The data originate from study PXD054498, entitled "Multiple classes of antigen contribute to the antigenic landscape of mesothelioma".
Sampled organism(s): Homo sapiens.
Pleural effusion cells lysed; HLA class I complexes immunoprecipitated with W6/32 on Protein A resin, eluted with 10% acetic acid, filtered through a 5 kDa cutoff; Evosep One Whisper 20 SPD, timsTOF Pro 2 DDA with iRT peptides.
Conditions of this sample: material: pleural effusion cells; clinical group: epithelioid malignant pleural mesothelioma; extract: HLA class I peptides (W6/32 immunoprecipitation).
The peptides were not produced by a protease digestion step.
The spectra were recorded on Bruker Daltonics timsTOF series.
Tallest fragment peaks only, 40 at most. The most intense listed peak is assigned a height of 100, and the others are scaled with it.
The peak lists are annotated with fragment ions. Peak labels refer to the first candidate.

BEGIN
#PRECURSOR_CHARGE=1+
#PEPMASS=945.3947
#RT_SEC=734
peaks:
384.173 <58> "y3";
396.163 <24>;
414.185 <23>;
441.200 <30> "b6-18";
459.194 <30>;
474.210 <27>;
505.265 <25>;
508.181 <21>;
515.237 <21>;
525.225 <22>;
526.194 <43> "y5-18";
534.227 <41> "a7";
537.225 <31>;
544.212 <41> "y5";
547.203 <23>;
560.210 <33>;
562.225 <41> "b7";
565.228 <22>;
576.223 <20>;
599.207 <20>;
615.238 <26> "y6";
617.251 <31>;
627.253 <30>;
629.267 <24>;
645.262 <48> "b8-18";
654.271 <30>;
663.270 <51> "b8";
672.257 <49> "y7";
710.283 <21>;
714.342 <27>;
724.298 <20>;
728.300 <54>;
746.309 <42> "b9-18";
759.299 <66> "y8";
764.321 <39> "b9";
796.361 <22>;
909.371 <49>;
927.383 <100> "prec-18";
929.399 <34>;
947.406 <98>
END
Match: SVSGAGCTTY
Confidence in the match: 0.99
Formula: C38H60N10O16S
Calculated mass: 944.3909 Da
Precursor error: -3.7 ppm
Matched intensity: 46%
Bonds covered: 7 of 9
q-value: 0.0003
Organism: Homo sapiens